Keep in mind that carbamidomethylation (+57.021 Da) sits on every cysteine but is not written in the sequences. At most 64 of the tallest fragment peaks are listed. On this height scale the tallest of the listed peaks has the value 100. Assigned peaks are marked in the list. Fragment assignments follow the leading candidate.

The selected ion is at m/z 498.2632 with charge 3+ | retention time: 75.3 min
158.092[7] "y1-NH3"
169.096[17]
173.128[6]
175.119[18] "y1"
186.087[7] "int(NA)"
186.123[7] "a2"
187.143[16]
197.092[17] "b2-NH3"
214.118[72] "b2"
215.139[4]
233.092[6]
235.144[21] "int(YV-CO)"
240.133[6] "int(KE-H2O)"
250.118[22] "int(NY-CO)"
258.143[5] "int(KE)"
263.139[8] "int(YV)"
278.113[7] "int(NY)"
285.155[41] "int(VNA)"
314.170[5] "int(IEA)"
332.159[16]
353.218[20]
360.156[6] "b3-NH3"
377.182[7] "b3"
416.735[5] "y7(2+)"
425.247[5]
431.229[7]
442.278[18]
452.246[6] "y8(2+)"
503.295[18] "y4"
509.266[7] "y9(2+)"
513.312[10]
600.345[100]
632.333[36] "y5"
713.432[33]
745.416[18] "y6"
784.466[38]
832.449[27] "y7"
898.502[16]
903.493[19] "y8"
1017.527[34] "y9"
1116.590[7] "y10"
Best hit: VNYVNASIEAKER
Probability correct: 99%
Next best: n/a
Mods: none
Calculated monoisotopic mass: 1491.7682 Da
Precursor mass error: -0.3 ppm
Order taken from the database: V1-N2, A10-E12

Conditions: The protease used was trypsin. Recorded on Q Exactive HF.